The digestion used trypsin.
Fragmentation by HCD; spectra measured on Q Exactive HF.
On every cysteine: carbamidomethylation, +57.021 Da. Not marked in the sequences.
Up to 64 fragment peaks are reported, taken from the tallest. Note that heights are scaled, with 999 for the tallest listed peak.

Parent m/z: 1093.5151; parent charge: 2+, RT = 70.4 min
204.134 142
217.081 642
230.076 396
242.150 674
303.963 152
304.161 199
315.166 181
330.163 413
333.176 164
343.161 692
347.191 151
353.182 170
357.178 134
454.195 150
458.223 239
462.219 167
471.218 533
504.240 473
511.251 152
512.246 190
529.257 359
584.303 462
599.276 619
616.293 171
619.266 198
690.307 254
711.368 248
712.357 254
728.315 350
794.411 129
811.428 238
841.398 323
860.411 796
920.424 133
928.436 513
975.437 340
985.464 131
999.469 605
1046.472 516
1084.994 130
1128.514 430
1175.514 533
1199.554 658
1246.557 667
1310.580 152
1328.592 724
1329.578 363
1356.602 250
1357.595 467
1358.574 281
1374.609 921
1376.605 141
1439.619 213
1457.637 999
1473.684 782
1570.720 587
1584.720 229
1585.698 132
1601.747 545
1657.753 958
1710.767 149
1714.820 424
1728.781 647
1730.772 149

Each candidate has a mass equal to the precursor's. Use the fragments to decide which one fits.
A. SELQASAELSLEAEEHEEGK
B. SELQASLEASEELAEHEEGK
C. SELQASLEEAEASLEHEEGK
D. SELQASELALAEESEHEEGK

C fits best.

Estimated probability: 90%
Assignments: 204.134 -> y2, 333.176 -> y3, 462.219 -> y4, 599.276 -> y5, 728.315 -> y6, 841.398 -> y7, 928.436 -> y8, 999.469 -> y9, 1128.514 -> y10, 1199.554 -> y11, 1328.592 -> y12, 1457.637 -> y13, 1570.720 -> y14, 1657.753 -> y15, 1728.781 -> y16, 985.464 -> y18(2+), 217.081 -> b2, 330.163 -> b3, 458.223 -> b4, 529.257 -> b5, 616.293 -> b6, 315.166 -> y3-H2O, 1310.580 -> y12-H2O, 1439.619 -> y13-H2O, 1710.767 -> y16-H2O, 920.424 -> y17-NH3(2+), 511.251 -> b5-H2O, 711.368 -> b7-H2O, 712.357 -> b7-NH3, 1084.994 -> p-NH3(2+), 242.150 -> LQ internal
Apparently also in the isolation window: NDLQLQVQAEADGLADAEER/2 at m/z 1093.02, with 230.076 -> b2, 304.161 -> y2, 343.161 -> b3, 471.218 -> b4, 504.240 -> y4, 584.303 -> b5, 619.266 -> y5, 690.307 -> y6, 811.428 -> b7, 860.411 -> y8, 975.437 -> y9, 1046.472 -> y10, 1175.514 -> y11, 1246.557 -> y12, 1374.609 -> y13, 1473.684 -> y14, 1714.820 -> y16